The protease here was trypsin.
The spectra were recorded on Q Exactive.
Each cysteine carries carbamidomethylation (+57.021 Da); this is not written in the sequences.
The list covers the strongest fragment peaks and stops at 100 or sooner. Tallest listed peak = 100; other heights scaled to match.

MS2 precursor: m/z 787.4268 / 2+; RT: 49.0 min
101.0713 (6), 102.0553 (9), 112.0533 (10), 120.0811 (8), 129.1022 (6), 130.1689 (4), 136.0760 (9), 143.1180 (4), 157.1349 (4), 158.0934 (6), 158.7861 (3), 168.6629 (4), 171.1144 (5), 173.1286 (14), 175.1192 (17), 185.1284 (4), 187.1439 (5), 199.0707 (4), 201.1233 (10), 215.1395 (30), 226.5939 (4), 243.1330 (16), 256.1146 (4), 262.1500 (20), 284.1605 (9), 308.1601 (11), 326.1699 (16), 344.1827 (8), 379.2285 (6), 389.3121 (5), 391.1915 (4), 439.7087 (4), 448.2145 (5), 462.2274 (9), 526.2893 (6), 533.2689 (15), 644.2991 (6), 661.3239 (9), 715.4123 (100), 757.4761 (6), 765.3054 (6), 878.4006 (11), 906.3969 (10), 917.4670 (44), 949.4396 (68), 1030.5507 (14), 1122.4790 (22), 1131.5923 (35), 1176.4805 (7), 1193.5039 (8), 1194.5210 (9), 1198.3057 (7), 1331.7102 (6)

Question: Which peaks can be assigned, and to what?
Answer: y6 at 715.4123; y8 at 917.4670; y10 at 1131.5923; a2 at 215.1395; y1 at 175.1192; b3-H2O at 326.1699; b2 at 243.1330; internal-TV-CO at 173.1286; y9 at 1030.5507; internal-TV at 201.1233; a1 at 102.0553; b3 at 344.1827; y12 at 1331.7102; b5-H2O at 526.2893; imm Q at 101.0713; y1-NH3 at 158.0934

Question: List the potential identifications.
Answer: EITVTISDPITQTR
P(correct): 99%

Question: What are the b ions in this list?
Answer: b2 and b3.

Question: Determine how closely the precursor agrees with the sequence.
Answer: Error in ppm: +2.0 (calculated m/z 787.4252).

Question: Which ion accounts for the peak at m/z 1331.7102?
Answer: Assignment for m/z 1331.7102: y12, i.e. the last 12 residues (TVTISDPITQTR), charge 1+.

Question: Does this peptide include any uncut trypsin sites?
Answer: None were missed.